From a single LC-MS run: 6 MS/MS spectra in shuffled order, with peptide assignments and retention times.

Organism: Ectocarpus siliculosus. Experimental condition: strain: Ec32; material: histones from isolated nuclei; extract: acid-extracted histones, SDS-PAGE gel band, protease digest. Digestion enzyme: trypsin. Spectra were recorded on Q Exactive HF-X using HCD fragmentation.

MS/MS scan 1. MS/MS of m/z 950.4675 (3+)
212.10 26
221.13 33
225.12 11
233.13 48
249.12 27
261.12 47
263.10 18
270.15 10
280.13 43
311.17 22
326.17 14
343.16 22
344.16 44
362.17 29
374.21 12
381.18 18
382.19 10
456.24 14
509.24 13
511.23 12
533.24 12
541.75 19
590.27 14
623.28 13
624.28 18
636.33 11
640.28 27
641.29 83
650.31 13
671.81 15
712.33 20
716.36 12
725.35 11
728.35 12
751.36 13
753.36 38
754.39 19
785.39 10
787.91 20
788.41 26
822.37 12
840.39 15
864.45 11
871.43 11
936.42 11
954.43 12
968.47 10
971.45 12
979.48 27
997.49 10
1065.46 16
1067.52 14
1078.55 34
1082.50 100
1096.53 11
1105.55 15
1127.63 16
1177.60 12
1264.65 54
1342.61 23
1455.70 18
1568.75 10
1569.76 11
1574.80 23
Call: MIHEEISNQPYIINDLLNAPYTFN
Certainty: 99%
Identified fragments:
m/z 221.13: internal TF-CO
m/z 233.13: internal PY-CO
m/z 249.12: internal TF
m/z 261.12: internal PY
m/z 263.10: y2-NH3
m/z 280.13: y2
m/z 343.16: internal IND
m/z 344.16: internal PYT-H2O
m/z 362.17: internal PYT
m/z 374.21: internal PYI
m/z 381.18: y3
m/z 382.19: b3
m/z 456.24: internal IIND
m/z 511.23: b4
m/z 533.24: b9-NH3(2+)
m/z 541.75: b9(2+)
m/z 590.27: b10(2+)
m/z 623.28: y5-H2O
m/z 640.28: b5
m/z 641.29: y5
m/z 671.81: b11(2+)
m/z 712.33: y6
m/z 716.36: internal PYIIND
m/z 728.35: b12(2+)
m/z 753.36: b6
m/z 822.37: b7-H2O
m/z 840.39: b7
m/z 936.42: b8-H2O
m/z 954.43: b8
m/z 1065.46: b9-NH3
m/z 1082.50: b9
m/z 1096.53: b19-NH3(2+)
m/z 1342.61: b11
m/z 1455.70: b12
m/z 1568.75: b13
m/z 1569.76: b13 M+1
Retention time: 100.0 min

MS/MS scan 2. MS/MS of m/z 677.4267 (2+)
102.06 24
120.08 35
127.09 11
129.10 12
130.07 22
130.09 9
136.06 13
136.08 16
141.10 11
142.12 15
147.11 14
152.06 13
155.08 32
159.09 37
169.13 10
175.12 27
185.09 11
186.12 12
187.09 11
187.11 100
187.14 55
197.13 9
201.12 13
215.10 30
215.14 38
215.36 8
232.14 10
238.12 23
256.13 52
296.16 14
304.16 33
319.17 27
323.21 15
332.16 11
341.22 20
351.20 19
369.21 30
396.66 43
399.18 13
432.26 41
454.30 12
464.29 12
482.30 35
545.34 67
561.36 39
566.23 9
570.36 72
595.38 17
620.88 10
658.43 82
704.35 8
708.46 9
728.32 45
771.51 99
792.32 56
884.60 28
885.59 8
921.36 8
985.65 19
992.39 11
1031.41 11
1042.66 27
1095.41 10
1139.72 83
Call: ITPGTILILLSGR
Certainty: 99%
Identified fragments:
m/z 127.09: internal PG-CO
m/z 155.08: internal PG
m/z 175.12: y1
m/z 187.14: a2
m/z 197.13: b2-H2O
m/z 201.12: internal LS
m/z 215.14: b2
m/z 232.14: y2
m/z 238.12: internal TPG-H2O
m/z 256.13: internal TPG
m/z 319.17: y3
m/z 341.22: a4
m/z 351.20: b4-H2O
m/z 369.21: b4
m/z 432.26: y4
m/z 482.30: internal PGTIL
m/z 545.34: y5
m/z 561.36: y11-H2O(2+)
m/z 570.36: y11(2+)
m/z 595.38: internal PGTILI
m/z 620.88: y12(2+)
m/z 658.43: y6
m/z 771.51: y7
m/z 884.60: y8
m/z 985.65: y9
m/z 1042.66: y10
m/z 1139.72: y11
Retention time: 99.5 min

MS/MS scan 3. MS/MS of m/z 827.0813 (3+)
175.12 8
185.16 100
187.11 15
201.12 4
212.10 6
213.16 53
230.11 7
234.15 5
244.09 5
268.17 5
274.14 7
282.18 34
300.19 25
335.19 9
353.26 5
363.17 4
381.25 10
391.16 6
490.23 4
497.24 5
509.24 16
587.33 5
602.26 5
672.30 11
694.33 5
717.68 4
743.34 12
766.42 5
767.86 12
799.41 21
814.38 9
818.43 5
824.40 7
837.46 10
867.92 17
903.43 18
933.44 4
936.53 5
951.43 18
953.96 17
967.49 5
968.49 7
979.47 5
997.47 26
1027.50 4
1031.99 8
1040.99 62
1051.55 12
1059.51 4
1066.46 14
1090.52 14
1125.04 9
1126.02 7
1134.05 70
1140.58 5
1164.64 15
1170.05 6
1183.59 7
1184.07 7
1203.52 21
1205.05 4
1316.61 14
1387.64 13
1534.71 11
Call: IVSVSSTASLFALHDHAAYC(pam)TSK
Certainty: 90%
Identified fragments:
m/z 185.16: a2
m/z 187.11: internal VS
m/z 201.12: internal SL
m/z 213.16: b2
m/z 234.15: y2
m/z 274.14: internal SVS
m/z 282.18: b3-H2O
m/z 300.19: b3
m/z 335.19: y3
m/z 363.17: y6-H2O(2+)
m/z 381.25: b4-H2O
m/z 509.24: y4
m/z 602.26: y10(2+)
m/z 672.30: y5
m/z 694.33: y12(2+)
m/z 743.34: y6
m/z 767.86: y13(2+)
m/z 814.38: y7
m/z 824.40: y14(2+)
m/z 867.92: y15(2+)
m/z 903.43: y16(2+)
m/z 951.43: y8
m/z 953.96: y17(2+)
m/z 997.47: y18(2+)
m/z 1031.99: y19-H2O(2+)
m/z 1040.99: y19(2+)
m/z 1066.46: y9
m/z 1090.52: y20(2+)
m/z 1125.04: y21-H2O(2+)
m/z 1134.05: y21(2+)
m/z 1203.52: y10
m/z 1316.61: y11
m/z 1387.64: y12
m/z 1534.71: y13
Retention time: 59.4 min

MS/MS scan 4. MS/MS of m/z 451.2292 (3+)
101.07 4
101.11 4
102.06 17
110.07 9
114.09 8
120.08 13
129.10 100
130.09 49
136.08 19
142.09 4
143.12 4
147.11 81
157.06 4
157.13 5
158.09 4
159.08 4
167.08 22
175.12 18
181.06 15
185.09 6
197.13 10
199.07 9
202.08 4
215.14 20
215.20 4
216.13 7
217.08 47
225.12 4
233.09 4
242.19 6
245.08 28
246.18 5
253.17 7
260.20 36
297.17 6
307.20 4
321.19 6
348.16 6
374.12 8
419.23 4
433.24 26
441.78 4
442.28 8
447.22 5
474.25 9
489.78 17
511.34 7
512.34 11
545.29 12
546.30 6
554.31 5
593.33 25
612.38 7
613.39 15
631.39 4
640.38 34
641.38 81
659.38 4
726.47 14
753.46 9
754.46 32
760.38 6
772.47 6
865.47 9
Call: DEELGSKPSYVK
Certainty: 99%
Identified fragments:
m/z 101.11: immonium K
m/z 102.06: immonium E
m/z 129.10: y1-H2O
m/z 130.09: y1-NH3
m/z 136.08: immonium Y
m/z 147.11: y1
m/z 217.08: a2
m/z 245.08: b2
m/z 246.18: y2
m/z 297.17: y5(2+)
m/z 348.16: internal PSY
m/z 374.12: b3
m/z 433.24: y8(2+)
m/z 447.22: internal PSYV
m/z 489.78: y9(2+)
m/z 554.31: y10(2+)
m/z 593.33: y5
m/z 865.47: y8
Retention time: 31.6 min

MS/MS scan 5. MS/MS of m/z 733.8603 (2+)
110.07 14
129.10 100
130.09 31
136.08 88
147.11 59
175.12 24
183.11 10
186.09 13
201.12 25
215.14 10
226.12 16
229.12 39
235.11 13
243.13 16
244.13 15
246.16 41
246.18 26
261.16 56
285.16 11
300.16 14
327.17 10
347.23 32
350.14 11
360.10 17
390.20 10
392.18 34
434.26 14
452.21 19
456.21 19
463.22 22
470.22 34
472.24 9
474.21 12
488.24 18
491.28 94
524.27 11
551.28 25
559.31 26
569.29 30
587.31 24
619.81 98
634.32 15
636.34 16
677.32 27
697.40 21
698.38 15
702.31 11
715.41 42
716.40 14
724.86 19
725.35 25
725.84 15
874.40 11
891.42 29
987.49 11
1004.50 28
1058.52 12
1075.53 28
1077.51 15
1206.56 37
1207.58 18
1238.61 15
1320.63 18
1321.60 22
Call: LDYALSREQ(deam)ENK
Certainty: 95%
Identified fragments:
m/z 129.10: y1-H2O
m/z 130.09: y1-NH3
m/z 136.08: immonium Y
m/z 147.11: y1
m/z 201.12: a2
m/z 229.12: b2
m/z 235.11: internal YA
m/z 244.13: y2-NH3
m/z 261.16: y2
m/z 350.14: internal DYA
m/z 390.20: y3
m/z 392.18: b3
m/z 463.22: b4
m/z 619.81: y10(2+)
m/z 677.32: y11(2+)
m/z 724.86: precursor-H2O(2+)
m/z 725.35: precursor-NH3(2+)
m/z 874.40: y7-NH3
m/z 891.42: y7
m/z 987.49: y8-NH3
m/z 1004.50: y8
m/z 1058.52: y9-NH3
m/z 1075.53: y9
m/z 1077.51: b9
m/z 1206.56: b10
m/z 1238.61: y10
Retention time: 33.6 min

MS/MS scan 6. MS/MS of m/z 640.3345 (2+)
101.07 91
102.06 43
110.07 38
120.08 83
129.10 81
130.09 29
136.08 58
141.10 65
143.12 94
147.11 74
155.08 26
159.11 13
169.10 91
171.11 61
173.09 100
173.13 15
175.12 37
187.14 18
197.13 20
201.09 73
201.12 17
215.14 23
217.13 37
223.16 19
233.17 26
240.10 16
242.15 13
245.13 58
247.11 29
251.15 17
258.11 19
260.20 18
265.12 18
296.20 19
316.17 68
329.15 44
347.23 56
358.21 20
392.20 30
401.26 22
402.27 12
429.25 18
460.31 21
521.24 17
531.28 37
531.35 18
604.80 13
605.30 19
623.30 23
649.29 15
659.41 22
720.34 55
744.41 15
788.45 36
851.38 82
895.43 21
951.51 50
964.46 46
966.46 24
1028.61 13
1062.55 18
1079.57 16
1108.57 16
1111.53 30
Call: AEQYEQALSLK
Certainty: 90%
Identified fragments:
m/z 101.07: immonium Q
m/z 102.06: immonium E
m/z 129.10: y1-H2O
m/z 130.09: y1-NH3
m/z 136.08: immonium Y
m/z 147.11: y1
m/z 173.09: a2
m/z 201.09: b2
m/z 260.20: y2
m/z 329.15: b3
m/z 347.23: y3
m/z 460.31: y4
m/z 531.28: y9-H2O(2+)
m/z 531.35: y5
m/z 659.41: y6
m/z 788.45: y7
m/z 951.51: y8
m/z 1062.55: y9-NH3
m/z 1079.57: y9
Retention time: 49.0 min